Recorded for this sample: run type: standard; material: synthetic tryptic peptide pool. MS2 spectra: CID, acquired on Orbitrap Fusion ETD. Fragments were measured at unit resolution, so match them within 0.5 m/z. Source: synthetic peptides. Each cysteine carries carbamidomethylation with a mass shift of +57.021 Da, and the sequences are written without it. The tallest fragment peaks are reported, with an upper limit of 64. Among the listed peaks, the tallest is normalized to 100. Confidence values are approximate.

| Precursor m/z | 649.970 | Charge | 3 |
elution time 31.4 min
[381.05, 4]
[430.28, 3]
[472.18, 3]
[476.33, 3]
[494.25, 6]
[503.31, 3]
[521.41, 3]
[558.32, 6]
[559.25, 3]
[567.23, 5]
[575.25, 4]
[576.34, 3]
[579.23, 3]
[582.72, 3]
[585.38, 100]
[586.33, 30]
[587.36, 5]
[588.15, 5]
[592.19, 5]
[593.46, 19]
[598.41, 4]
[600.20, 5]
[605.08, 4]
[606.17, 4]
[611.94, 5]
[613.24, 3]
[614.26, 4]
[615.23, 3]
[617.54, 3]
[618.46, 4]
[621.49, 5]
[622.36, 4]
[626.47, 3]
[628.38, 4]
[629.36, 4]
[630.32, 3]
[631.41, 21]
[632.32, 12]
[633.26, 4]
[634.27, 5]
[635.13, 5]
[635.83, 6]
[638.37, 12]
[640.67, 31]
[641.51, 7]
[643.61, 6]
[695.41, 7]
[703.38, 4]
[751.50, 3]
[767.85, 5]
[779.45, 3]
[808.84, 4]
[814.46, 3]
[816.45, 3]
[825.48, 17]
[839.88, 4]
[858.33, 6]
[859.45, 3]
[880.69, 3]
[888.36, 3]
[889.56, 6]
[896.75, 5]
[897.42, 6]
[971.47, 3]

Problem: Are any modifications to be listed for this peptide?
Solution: None.

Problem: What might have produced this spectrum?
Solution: GLKDESLAYIYHCQNH (confidence 0.99)

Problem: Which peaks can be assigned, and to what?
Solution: 558.32 -> y4 | 559.25 -> y4+i | 593.46 -> y14^3 | 631.41 -> y15^3 | 695.41 -> y5 | 814.46 -> b8 | 825.48 -> y13^2 | 858.33 -> y6 | 859.45 -> y6+i | 971.47 -> y7

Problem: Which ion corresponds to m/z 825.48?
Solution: That peak, m/z 825.48, is y13^2: the last 13 residues (DESLAYIYHCQNH), charge 2+.